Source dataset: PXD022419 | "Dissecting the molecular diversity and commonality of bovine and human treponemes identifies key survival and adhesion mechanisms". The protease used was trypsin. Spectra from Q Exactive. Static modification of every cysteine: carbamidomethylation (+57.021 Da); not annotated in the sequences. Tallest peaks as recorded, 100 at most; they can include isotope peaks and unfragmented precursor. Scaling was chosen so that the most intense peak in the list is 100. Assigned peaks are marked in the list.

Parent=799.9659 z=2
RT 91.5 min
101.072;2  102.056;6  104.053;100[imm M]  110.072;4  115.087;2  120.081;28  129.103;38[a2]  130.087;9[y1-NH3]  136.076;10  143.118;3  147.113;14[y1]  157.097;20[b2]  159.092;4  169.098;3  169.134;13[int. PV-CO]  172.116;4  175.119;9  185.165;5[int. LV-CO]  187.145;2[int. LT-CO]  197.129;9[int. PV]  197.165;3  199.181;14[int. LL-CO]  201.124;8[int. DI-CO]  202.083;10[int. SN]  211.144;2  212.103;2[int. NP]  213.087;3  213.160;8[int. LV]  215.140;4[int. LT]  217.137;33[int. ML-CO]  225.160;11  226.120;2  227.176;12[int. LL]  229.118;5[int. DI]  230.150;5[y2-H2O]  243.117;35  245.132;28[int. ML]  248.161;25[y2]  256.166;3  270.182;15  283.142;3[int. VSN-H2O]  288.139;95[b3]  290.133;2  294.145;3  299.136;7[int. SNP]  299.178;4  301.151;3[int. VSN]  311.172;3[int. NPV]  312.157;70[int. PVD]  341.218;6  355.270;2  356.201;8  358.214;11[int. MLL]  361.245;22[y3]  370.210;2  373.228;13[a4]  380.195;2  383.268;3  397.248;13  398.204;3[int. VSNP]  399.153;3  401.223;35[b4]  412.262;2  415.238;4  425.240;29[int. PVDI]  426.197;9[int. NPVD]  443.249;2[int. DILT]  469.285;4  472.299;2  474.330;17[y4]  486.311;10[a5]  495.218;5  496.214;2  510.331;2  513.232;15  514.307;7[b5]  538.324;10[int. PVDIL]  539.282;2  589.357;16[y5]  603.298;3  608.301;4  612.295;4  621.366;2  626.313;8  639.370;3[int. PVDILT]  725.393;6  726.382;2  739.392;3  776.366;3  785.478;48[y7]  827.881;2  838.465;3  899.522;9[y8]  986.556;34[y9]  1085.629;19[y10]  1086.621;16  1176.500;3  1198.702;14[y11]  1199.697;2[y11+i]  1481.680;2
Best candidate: GVMLLVSNPVDILTK
Reliability: 99%
Elemental formula: C72H127N17O21S | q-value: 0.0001